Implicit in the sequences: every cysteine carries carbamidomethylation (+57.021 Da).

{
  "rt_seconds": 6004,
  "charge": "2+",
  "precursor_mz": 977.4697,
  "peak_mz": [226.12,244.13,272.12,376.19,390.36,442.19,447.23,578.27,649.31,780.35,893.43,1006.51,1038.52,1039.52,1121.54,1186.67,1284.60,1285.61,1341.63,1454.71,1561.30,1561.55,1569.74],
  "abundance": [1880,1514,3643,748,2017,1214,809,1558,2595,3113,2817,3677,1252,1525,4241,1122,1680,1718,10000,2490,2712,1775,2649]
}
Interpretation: DGVIDLGYDLLMAMAGGSR (99%)
Modified residues: none; Monoisotopic mass: 1952.9336 Da; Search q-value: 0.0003; Protein: Apolipoprotein F (APOF, A0ABZ3NNH3); Location: 239-257; Neutral mass: 1952.925 Da; Residues the ladder does not order: D1-V3, G16-R19
Peak identities:
m/z 244.13: a3
m/z 272.12: b3
m/z 376.19: y4
m/z 447.23: y5
m/z 578.27: y6
m/z 649.31: y7
m/z 780.35: y8
m/z 893.43: y9
m/z 1006.51: y10
m/z 1121.54: y11
m/z 1284.60: y12
m/z 1285.61: y12+i
m/z 1341.63: y13
m/z 1454.71: y14
m/z 1569.74: y15

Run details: Species: Bos taurus. Conditions of this sample: strain: TBL20 (BL20 infected with Theileria annulata Hissar); material: extracellular vesicles from culture supernatant; treatment: Theileria annulata infection; time: 12 hours conditioning; medium: RPMI with 20% EV-depleted fetal calf serum; extract: ultracentrifugation EV pellet, tryptic digest. Enzyme used for proteolysis: trypsin. Instrument for these spectra: Q Exactive.